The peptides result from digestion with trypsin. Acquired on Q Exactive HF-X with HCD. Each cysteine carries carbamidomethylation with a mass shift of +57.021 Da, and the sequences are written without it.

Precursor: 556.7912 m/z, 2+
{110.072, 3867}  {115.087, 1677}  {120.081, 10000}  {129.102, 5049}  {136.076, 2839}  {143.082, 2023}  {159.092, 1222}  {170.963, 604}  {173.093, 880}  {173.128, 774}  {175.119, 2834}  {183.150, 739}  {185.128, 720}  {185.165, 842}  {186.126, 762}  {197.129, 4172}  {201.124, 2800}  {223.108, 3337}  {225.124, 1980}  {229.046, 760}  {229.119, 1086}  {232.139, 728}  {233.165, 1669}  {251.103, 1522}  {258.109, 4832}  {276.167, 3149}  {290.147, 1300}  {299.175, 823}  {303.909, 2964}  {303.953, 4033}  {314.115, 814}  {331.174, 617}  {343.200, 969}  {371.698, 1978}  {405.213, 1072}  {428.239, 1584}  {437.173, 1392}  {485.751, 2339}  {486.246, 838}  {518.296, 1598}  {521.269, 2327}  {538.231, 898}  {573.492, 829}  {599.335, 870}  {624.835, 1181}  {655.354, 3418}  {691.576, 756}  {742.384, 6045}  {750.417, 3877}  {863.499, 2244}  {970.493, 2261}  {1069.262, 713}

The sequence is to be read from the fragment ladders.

The precursor at m/z 556.7912 with charge 2+ has a neutral mass of 1111.568 Da.

y series (read from the C-terminus; start 19.018, water plus a proton):
y1 175.119: +156.101 = R
y2 276.167: +101.048 = T
y3 405.213: +129.046 = E
y4 518.296: +113.083 = L/I
y5 655.354: +137.058 = H
y6 742.384: +87.030 = S
y8 970.493: +228.109 = possibly D + L/I, or E + V, or M + P
MH+ minus the last y ion: 142.08 = maybe A + A

b-ion ladder, read starting at the N-terminus, from a single proton (1.007):
b2 143.082: +142.075 = maybe A + A
b3 258.109: +115.027 = D

b 258.109 plus y 742.384 differs from the neutral mass plus two protons by 113.09 = L/I

Putting the steps together: [142.075]DLSHLETR. This is not a full sequence. Read L as L or I.

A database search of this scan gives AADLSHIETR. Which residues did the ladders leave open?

142.075 = AA (calculated 142.074)
Peptide mass: 1111.562 Da (calculated).

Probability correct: 99%
Peak annotations: [(110.072, "H immonium"), (115.087, "a2"), (143.082, "b2"), (175.119, "y1"), (258.109, "b3"), (276.167, "y2"), (371.698, "y6^2+"), (405.213, "y3"), (428.239, "y7^2+"), (485.751, "y8^2+"), (518.296, "y4"), (521.269, "y9^2+"), (655.354, "y5"), (742.384, "y6"), (970.493, "y8")]